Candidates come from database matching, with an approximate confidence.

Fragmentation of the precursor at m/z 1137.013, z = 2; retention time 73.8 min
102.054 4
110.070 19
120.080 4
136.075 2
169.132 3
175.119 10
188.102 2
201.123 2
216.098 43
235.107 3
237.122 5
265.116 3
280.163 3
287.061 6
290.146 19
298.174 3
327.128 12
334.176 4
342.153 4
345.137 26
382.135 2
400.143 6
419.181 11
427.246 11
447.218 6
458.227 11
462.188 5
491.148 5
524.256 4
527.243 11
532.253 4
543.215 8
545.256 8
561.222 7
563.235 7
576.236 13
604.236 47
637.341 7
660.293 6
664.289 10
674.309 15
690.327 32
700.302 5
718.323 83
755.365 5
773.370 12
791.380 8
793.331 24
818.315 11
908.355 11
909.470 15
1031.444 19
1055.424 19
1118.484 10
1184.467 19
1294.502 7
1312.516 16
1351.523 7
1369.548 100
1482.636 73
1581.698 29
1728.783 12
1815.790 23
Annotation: y1 +R 175.119, y2 +D 290.146, y4 +GD 462.188, y5 +T 563.235, y6 +T 664.289, y7 +E 793.331, y8 +D 908.355, y9 +F 1055.424, y10 +E 1184.467, y11 +Q 1312.516, y12 +G 1369.548, y13 +L 1482.636, y14 +V 1581.698, y15 +F 1728.783, y16 +S 1815.790, b2 +NT 216.098, b3 +E 345.137, b4 +I 458.227, b5 +S 545.256, y11-H2O 1294.502, y12-H2O 1351.523, b3-H2O 327.128, b5-H2O 527.243, b6-H2O 674.309, b7-H2O 773.370, a2 188.102, internal IS 201.123, internal SF 235.107, internal SFV 334.176, immonium E 102.054, immonium F 120.080
Best hit: NTEISFVLGQEFDETTGDDR (99%)
Monoisotopic mass: 2272.0131 Da
Stretches of unproven order: N1-T2, G17-D18

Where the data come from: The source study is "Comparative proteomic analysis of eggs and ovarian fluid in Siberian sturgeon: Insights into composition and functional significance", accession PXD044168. The sample comes from Acipenser baerii. The proteins had been digested by trypsin. Mass spectrometer used: Orbitrap Exploris 480.